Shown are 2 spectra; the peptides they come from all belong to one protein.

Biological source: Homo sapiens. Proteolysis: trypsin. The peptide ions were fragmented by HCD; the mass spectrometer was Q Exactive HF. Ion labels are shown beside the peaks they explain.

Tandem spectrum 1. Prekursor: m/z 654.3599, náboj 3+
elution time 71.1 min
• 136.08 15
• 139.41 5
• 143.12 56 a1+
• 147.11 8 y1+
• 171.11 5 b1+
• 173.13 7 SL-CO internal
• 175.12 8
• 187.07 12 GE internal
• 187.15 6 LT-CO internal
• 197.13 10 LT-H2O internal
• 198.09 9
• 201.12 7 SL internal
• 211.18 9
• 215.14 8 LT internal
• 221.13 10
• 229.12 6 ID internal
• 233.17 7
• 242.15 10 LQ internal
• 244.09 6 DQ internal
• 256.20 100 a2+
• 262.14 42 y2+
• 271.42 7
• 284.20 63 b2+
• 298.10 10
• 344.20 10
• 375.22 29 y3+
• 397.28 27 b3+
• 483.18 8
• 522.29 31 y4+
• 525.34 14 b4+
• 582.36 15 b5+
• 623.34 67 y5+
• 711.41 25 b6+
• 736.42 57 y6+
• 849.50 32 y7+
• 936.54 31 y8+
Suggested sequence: [+57.0215]-LLLQGEADQSLLTFIDK - 90%

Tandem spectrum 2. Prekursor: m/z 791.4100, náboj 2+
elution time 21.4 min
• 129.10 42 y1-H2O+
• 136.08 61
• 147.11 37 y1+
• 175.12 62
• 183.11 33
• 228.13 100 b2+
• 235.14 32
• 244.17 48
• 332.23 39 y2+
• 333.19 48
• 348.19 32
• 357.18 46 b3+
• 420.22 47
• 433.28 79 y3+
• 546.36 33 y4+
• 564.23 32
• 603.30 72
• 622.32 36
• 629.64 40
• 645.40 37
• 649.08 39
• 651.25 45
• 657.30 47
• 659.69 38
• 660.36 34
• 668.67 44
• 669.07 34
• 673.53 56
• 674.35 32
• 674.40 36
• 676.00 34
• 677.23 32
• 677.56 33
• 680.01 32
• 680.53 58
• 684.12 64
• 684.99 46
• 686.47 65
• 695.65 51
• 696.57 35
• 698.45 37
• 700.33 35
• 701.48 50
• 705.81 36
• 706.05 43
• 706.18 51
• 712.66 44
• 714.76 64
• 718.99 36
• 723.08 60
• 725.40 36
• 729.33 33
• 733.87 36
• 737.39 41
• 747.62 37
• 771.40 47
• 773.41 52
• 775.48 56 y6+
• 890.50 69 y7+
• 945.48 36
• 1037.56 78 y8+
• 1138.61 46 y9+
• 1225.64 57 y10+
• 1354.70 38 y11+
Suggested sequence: LNESTFDTQITK[+57.0215]K - 90%

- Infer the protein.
  DNA-dependent protein kinase catalytic subunit (PRKDC, P78527).